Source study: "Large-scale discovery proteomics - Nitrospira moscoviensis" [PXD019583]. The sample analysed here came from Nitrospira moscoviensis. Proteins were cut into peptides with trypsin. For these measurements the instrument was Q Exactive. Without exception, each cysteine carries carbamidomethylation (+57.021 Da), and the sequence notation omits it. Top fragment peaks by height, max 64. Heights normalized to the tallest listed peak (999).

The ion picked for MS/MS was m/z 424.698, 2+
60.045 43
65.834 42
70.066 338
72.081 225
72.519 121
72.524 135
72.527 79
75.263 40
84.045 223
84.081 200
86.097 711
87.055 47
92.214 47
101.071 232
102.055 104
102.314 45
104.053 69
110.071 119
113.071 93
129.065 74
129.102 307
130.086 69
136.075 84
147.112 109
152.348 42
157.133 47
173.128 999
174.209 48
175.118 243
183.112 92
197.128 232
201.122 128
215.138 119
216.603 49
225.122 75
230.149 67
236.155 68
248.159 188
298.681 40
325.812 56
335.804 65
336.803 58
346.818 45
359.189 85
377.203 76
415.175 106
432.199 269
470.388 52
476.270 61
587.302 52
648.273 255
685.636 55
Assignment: SLSEPCR (confidence 0.90)
Molecular formula: C33H57N11O13S
Theoretical neutral mass: 847.3858 Da
Share of listed intensity explained: 49%
From protein: Ribonuclease G (rng, A0A0K2G8M1)
Measured neutral mass: 847.381 Da
Residues the ladder does not order: S1-L2, S3-E4, P5-C6
Peak labels: 173.128: a2, 86.097: imm. L/I, 70.066: imm. P, 432.199: y3, 648.273: y5, 175.118: y1, 84.045: imm. E-H2O, 201.122: b2, 415.175: y3-NH3, 102.055: imm. E, 183.112: b2-H2O, 60.045: a1